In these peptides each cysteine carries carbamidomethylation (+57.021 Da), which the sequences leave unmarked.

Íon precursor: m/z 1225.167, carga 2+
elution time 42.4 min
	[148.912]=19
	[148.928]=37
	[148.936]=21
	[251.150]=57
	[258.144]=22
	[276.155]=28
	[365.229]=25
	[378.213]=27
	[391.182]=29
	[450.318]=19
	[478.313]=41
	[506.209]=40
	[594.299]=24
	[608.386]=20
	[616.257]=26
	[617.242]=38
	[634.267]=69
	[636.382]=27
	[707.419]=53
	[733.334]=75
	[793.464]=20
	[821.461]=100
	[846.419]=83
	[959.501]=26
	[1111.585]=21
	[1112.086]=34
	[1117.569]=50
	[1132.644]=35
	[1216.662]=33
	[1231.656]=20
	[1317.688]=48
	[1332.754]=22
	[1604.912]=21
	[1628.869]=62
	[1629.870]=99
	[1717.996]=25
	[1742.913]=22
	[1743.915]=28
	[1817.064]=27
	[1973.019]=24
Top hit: KVHLSAANPTLSLGTILVQDDEK (prob. 99%)
Formula: C107H181N29O36
Explained intensity: 84%
Interpreted peaks:
276.155: y2
391.182: y3
506.209: y4
634.267: y5
733.334: y6
846.419: y7
959.501: y8
1117.569: y10
1317.688: y12
1628.869: y15
1742.913: y16
1111.585: y21++
365.229: b3
478.313: b4
636.382: b6
707.419: b7
821.461: b8
1132.644: b11
1332.754: b13
258.144: y2-H2O
616.257: y5-H2O
617.242: y5-NH3
450.318: a4
608.386: a6
793.464: a8
1216.662: precursor-NH3++
251.150: int. HL
1112.086: y21++ iso1
1629.870: y15 iso1
1743.915: y16 iso1

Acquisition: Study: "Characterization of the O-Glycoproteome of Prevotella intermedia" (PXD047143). Source organism: Prevotella intermedia ATCC 25611 = DSM 20706. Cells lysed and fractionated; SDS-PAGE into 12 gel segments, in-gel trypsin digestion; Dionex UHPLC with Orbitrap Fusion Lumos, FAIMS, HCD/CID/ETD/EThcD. Experimental condition: strain: ATCC 25611. Proteins were subjected to digestion with trypsin. Acquired on Orbitrap Fusion Lumos.